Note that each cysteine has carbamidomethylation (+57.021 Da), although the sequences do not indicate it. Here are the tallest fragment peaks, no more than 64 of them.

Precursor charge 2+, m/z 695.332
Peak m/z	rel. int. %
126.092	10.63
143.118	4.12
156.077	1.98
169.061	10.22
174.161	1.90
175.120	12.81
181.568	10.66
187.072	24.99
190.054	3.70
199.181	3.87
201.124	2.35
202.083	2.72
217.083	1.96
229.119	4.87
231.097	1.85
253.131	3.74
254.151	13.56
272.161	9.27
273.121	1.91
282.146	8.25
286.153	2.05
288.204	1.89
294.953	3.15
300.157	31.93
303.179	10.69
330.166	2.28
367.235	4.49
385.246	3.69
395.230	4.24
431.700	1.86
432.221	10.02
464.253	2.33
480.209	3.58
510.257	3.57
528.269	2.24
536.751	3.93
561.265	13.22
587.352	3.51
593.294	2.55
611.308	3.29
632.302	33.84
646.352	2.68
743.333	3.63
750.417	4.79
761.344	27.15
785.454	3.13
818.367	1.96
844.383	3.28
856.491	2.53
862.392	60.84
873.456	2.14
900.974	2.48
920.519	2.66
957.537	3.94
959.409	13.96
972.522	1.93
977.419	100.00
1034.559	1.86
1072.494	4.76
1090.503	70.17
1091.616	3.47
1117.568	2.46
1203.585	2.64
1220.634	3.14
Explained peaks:
175.120  y1
303.179  y2
432.221  y3
561.265  y4
632.302  y5
761.344  y6
862.392  y7
431.700  y7^2
977.419  y8
1090.503  y9
1203.585  y10
187.072  b2
300.157  b3
528.269  b5
286.153  y2-17
743.333  y6-18
844.383  y7-18
959.409  y8-18
480.209  y8-18^2
1072.494  y9-18
536.751  y9-18^2
593.294  y10-18^2
169.061  b2-18
282.146  b3-18
395.230  b4-18
510.257  b5-18
611.308  b6-18
272.161  a3
201.124  internal LD-28
217.083  internal DT
229.119  internal LD
231.097  internal TE
330.166  internal LDT
Assignment: EGILDTEAEEQR (confident)
Molecular formula: C56H92N16O25
Calculated mass: 1388.6420 Da
Intensity explained: 81%
Cleavages seen: 10 of 11
Organism: Saccharomyces cerevisiae
Stretches of unproven order: E1-G2

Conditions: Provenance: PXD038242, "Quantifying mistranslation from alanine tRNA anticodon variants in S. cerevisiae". Material from Saccharomyces cerevisiae was analysed. The sample was digested using trypsin. Peptides were fragmented with HCD and the spectra were recorded on Orbitrap Eclipse.